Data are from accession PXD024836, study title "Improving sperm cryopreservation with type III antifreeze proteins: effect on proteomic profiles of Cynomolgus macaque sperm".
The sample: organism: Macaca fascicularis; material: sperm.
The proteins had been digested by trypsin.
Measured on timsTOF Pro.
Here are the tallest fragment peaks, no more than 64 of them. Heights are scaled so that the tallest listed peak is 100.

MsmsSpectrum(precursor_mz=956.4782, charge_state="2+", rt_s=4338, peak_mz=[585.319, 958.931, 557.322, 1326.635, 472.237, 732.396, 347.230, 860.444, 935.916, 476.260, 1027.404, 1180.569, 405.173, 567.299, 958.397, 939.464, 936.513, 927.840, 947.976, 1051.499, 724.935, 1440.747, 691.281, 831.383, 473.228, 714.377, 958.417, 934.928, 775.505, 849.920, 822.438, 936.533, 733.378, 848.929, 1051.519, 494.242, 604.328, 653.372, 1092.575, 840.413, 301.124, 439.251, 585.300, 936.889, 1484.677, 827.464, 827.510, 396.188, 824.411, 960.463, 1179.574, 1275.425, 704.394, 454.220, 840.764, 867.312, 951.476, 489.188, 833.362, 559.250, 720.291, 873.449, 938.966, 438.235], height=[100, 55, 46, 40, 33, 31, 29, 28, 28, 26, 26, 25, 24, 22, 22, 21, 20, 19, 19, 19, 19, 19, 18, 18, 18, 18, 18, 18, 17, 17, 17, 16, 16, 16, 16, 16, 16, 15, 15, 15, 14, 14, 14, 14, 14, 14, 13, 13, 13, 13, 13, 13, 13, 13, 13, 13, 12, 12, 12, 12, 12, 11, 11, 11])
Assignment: TLQEIFQTEMTIESIK via the M+1 peak (uncertain, 45%); or something else (uncertain, 55%)
Peak identities:
347.230 → y3
476.260 → y4
1051.519 → y9
1179.574 → y10
1326.635 → y11
848.929 → y14^2
472.237 → b4
585.319 → b5
732.396 → b6
860.444 → b7
840.413 → y14-NH3^2
454.220 → b4-H2O
567.299 → b5-H2O
714.377 → b6-H2O
557.322 → a5
704.394 → a6
1180.569 → y10 13C